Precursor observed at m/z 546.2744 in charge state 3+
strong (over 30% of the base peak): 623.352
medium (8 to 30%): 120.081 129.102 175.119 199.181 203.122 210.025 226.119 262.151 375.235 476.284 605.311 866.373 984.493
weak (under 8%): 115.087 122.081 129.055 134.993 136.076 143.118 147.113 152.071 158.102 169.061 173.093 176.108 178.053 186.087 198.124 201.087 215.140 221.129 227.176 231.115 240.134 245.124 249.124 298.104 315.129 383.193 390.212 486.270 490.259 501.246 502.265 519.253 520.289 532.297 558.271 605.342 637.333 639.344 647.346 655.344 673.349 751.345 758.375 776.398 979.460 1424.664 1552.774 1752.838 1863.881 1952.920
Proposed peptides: {"ANELPQPSNKGPPC[+57.0215]K": "90%"}
Calculated mass: 1635.8039 Da
Mass error: -1.5 ppm
Intensity explained: 15%
Protein match: 3-hydroxy-3-methylglutaryl-coenzyme A reductase 2 (HMG2, P12684)
Observed mass: 1635.801 Da
Residues whose order the peaks leave open: A1-N2, P5-Q6, P7-K10, P12-C14
Assigned peaks: 129.102 y1-H2O | 147.113 y1 | 169.061 b2-NH3 | 186.087 b2 | 298.104 b3-NH3 | 315.129 b3 | 501.246 y4 | 558.271 y5 | 605.311 y11^2+ | 984.493 y9

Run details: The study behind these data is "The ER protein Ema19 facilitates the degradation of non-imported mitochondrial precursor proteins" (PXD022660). Organisms in this study: Chlamydomonas reinhardtii and Saccharomyces cerevisiae. Sample conditions: material: cell lysate; medium: full medium with 2% glucose; extract: GFP-Trap co-immunoprecipitation, on-bead tryptic digest. The peptides come from proteins digested with trypsin. Instrument of acquisition: Q Exactive HF. Processing: isotope clusters collapsed and converted to charge 1; other peaks left as measured.